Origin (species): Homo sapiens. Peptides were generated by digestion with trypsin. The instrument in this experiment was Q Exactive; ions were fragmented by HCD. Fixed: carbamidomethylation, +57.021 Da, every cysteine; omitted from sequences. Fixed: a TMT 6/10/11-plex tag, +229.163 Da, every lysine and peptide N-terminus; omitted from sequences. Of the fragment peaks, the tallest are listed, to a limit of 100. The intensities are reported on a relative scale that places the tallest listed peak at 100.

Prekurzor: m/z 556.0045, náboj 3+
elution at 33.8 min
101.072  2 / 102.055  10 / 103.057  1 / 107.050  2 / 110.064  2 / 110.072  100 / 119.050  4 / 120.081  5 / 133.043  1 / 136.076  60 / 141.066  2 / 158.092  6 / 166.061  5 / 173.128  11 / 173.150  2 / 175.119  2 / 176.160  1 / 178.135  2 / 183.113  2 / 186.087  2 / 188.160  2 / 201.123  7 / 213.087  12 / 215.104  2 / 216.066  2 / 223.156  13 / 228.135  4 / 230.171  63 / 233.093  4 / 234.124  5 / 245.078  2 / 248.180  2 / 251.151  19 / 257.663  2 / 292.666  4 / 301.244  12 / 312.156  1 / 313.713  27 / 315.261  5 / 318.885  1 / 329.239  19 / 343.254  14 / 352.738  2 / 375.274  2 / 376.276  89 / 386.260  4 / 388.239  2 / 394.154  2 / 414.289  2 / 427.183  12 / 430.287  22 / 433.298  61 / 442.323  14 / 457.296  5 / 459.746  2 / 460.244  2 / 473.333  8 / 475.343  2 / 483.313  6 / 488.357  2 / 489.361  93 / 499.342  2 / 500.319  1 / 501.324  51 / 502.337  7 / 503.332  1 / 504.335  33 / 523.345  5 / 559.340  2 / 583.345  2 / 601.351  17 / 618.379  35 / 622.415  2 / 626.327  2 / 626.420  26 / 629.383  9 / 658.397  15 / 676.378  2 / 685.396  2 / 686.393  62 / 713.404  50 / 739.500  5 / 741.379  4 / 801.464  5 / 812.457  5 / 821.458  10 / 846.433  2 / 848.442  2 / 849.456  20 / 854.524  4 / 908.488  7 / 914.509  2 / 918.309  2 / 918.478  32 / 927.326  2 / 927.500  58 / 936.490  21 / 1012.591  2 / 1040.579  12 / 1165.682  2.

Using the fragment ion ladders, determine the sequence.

Precursor neutral mass is 1664.992 Da (m/z 556.0045, charge state 3+).

y ladder, starting at 19.018 for water plus a proton, read from the C-terminus:
y1 376.276: +357.258 = K(+229.16)
y2 489.361: +113.085 = L/I
y3 626.420: +137.059 = H
y4 739.500: +113.080 = L/I
y5 854.524: +115.024 = D
y(n) 1165.682: +311.158 = a gap (residues unknown)
MH+ exceeds the last y ion by 500.32, corresponding to a gap (residues unknown)

b series from the N-terminal end, starting value H+ (1.007):
b1 329.239: +328.232 = V with the terminal +229.16
b2 430.287: +101.048 = T
b3 501.324: +71.037 = A
b5 713.404: +212.080 = a mass that would fit D + P
b7 927.500: +214.096 = a mass that would fit D + V
b8 1040.579: +113.079 = L/I
MH+ minus water minus the last b ion: 607.41 = a gap (residues unknown)

Given the precursor mass, the b ion at 713.404 and the y ion at 854.524 break bonds that are 99.08 apart: V

Putting the steps together: VTA[212.080 Da]VDLHLK. This is not a full sequence. Mass does not tell L from I, so L stands for either.

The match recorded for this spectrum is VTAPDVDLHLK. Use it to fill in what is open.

212.080 Da is PD, whose residues add up to 212.080.
Its calculated mass is 1664.987 Da, and the precursor gives 1664.992.

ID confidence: very strong
Assigned peaks:
110.072,imm. H
213.087,int(PD)
215.104,int(DV)
223.156,int(LH-CO)
230.171,cleaved tag
251.151,int(LH)
301.244,a1
312.156,int(PDV)
313.713,y3^2
329.239,b1
376.276,y1
427.183,int(PDVD)
430.287,b2
473.333,a3
483.313,b3-H2O
489.361,y2
501.324,b3
583.345,y8^2
626.420,y3
713.404,b5
739.500,y4
854.524,y5
927.500,b7
1012.591,a8
1040.579,b8
1165.682,y8
Further peaks fit a co-eluting peptide: LVDEYSLNAGK, 3+, precursor 556.32. Ions: y2 433.298, b2 442.323, y3 504.335, y4 618.379, b4 686.393, b5 849.456, b6 936.490